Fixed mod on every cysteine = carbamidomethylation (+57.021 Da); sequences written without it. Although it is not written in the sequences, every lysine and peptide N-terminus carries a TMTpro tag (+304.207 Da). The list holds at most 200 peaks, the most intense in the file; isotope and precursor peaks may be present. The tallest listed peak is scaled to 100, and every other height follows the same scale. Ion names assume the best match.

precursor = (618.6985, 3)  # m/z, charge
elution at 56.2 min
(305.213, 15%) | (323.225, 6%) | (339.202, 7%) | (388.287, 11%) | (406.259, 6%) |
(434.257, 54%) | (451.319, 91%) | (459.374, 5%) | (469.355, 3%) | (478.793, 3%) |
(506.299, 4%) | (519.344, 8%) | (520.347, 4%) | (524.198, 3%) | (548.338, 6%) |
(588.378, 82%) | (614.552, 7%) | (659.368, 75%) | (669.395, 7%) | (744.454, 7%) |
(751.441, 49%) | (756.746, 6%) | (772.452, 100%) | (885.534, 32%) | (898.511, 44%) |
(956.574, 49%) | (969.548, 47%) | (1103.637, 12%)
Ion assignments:
451.319,y_1 +K
588.378,y_2 +H
751.441,y_3 +Y
898.511,y_4 +F
969.548,y_5 +A
434.257,b_1 +E
659.368,b_3 +PQ
772.452,b_4 +L
885.534,b_5 +I
956.574,b_6 +A
1103.637,b_7 +F
406.259,a_1
744.454,a_4
339.202,PQL internal
305.213,tag ion
Peptide: EPQLIAFYHK
Conf.: firm, 99%
Other candidates: -
Modifications: only the fixed ones
Formula: C76[13C]14H138N16[15N]4O21
Monoisotopic mass: 1853.0697 Da
Mass error: +2.2 ppm
Bonds covered: 8 of 9
Protein: Sodium/hydrogen exchanger 1 (SLC9A1, P19634)
Protein positions: 570-579
Observed mass: 1853.074 Da
Order not shown by the fragments: P2-Q3

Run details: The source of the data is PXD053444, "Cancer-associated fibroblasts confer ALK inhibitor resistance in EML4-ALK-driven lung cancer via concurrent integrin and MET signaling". The sample was obtained from Homo sapiens. The sample: run type: fraction series; extract: whole proteome (no phospho-enrichment); tmt channels: vehicle (DMSO) or ALK inhibitor (AL1), monoculture or coculture with fibroblasts, 4 replicates each; fraction: 20. Enzymatic digestion was performed using trypsin. The spectra were recorded on Q Exactive.